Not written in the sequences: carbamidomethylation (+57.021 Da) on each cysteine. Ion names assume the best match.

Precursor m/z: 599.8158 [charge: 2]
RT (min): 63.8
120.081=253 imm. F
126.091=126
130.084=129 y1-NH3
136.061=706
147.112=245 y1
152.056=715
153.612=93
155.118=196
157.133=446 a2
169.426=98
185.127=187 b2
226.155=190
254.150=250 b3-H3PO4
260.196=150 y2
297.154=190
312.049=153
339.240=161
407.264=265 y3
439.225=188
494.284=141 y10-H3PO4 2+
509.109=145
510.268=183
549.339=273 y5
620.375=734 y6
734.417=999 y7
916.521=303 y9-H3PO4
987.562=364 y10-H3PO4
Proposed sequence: LAS(+79.97)LNAAAFLK
Match probability: 99%
Close rivals: none in contention
Theoretical neutral mass: 1197.6159 Da; Mass error: +1.0 ppm; Cleavages seen: 7 of 10; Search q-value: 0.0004; Taxon: Homo sapiens; Measured neutral mass: 1197.617 Da; Residues whose order the peaks leave open: L1-A2, S3-L4

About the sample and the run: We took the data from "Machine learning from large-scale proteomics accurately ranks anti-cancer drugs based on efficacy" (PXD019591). Organism of origin: Homo sapiens. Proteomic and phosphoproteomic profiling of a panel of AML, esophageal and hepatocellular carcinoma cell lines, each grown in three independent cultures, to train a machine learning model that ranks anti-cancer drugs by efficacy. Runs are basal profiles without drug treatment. Experimental condition: material: cancer cell line. The digest was prepared with trypsin. The instrument used was Q Exactive Plus.